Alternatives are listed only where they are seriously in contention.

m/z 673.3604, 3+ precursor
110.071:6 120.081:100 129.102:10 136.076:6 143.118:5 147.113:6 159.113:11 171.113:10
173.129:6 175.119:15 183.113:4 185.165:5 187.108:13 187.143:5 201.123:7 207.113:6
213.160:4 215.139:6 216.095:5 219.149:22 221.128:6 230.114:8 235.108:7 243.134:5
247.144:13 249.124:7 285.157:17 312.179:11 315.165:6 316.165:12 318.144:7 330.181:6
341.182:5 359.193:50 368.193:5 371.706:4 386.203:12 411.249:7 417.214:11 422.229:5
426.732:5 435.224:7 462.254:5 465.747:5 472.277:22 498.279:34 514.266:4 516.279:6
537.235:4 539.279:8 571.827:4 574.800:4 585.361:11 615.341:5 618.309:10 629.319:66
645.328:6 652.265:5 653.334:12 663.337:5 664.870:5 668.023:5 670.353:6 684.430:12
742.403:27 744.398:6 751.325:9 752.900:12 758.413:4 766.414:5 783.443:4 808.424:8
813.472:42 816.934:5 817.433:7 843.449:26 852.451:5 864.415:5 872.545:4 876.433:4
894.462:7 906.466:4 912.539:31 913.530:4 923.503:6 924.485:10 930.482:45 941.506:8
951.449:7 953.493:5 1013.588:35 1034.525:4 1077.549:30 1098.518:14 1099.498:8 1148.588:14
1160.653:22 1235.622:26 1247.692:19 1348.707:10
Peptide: LGNTQGVISAFSTIMSVHR
Reliability: 99%
Molecular formula: C87H144N26O27S; Calculated monoisotopic mass: 2017.0415 Da; Intensity explained: 56%; Order taken from the database: L1-G2, G6-V7
Peak assignments:
y(1)	175.119
y(2)	312.179
y(3)	411.249
y(4)	498.279
y(5)	629.319
y(5)²⁺	315.165
y(6)	742.403
y(6)²⁺	371.706
y(7)	843.449
y(7)²⁺	422.229
y(8)	930.482
y(8)²⁺	465.747
y(9)	1077.549
y(9)²⁺	539.279
y(10)	1148.588
y(10)²⁺	574.800
y(11)	1235.622
y(11)²⁺	618.309
y(12)	1348.707
y(14)²⁺	752.900
y(15)²⁺	816.934
y(17)²⁺	924.485
b(2)	171.113
b(3)	285.157
b(4)	386.203
b(5)	514.266
b(7)	670.353
b(8)	783.443
b(10)	941.506
y(14)-NH3²⁺	744.398
y(15)-NH3²⁺	808.424
b(4)-H2O	368.193
b(7)-NH3	653.334
b(8)-NH3	766.414
b(9)-H2O	852.451
b(10)-H2O	923.503
a(2)	143.118
int IS-CO	173.129
int IS-H2O	183.113
int VI-CO	185.165
int TI-CO	187.143
int IS	201.123
int FS-CO	207.113
int VI	213.160
int TI	215.139
int TQ	230.114
int FS	235.108
immonium H	110.071
immonium F	120.081
y(15)²⁺ M+1	817.433
Likely also present: VSFTVEVLLPDK [z=2] - y(1) 147.113, b(2) 187.108, y(3) 359.193, b(4) 435.224, y(4) 472.277, y(5) 585.361, b(6) 663.337, y(6) 684.430, y(7) 813.472, y(8) 912.539, y(9) 1013.588, y(10) 1160.653, y(11) 1247.692

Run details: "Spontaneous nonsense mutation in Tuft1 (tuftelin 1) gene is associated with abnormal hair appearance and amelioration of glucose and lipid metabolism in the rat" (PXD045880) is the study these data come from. Origin (species): Rattus norvegicus. Sample conditions: strain: BXH6 recombinant inbred; material: liver; genotype: wild type. The peptides come from proteins digested with trypsin. Fragment spectra were generated by HCD and measured on Orbitrap Exploris 480.